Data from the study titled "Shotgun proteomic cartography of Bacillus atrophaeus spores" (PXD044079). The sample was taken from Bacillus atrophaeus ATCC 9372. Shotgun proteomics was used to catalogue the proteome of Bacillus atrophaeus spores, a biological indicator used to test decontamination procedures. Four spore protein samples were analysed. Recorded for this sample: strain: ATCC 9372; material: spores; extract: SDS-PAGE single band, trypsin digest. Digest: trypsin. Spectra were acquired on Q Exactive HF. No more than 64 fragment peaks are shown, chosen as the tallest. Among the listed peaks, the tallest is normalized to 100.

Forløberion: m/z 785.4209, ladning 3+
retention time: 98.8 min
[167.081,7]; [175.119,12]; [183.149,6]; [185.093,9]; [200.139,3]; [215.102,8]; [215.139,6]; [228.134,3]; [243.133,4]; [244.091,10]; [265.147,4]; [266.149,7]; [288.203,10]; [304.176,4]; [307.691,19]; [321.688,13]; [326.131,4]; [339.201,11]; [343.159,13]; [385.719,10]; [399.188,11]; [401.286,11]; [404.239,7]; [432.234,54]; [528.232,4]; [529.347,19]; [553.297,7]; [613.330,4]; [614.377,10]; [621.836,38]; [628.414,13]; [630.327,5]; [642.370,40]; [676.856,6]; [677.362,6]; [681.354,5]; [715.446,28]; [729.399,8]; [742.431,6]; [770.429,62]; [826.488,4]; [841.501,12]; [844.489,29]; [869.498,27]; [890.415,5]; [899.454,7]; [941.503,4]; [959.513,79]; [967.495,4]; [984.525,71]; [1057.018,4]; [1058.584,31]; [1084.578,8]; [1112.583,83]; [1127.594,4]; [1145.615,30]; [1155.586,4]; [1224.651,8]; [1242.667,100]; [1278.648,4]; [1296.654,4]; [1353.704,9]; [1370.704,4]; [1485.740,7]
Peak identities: y1 175.119 | y2 288.203 | y3 401.286 | y4 529.347 | y5 628.414 | y6 715.446 | y7 844.489 | y8 959.513 | y9 1058.584 | y10 1145.615 | y11 1242.667 | y11 2+ 621.836 | y13 1485.740 | b2 304.176 | b3 432.234 | b4 2+ 265.147 | b5 642.370 | b5 2+ 321.688 | b6 770.429 | b6 2+ 385.719 | b7 869.498 | b8 984.525 | b9 1112.583 | y8-H2O 941.503 | y11-H2O 1224.651 | y11-NH3 2+ 613.330 | y12-NH3 1353.704 | y12-H2O 2+ 676.856 | b8-NH3 967.495 | b11-H2O 1278.648 | a3 404.239 | a5 614.377 | a6 742.431 | a7 841.501 | PS-H2O internal 167.081 | PS internal 185.093 | QV-CO internal 200.139 | VD internal 215.102 | QV internal 228.134 | DQ internal 244.091 | QPI internal 339.201 | QVD internal 343.159 | PSVD internal 399.188 | PSVDE internal 528.232 | PIQVD internal 553.297 | PIQVDQ internal 681.354 | y12-H2O 2+ isotope 677.362
Rank 1: RFQPIQVDQPSVDESVQILR
Conf.: 99%
Alternative assignments: none
Calculated monoisotopic mass: 2353.2390 Da
Matched intensity: 90%
Cleavages seen: 18 of 19
Taxon: Bacillus atrophaeus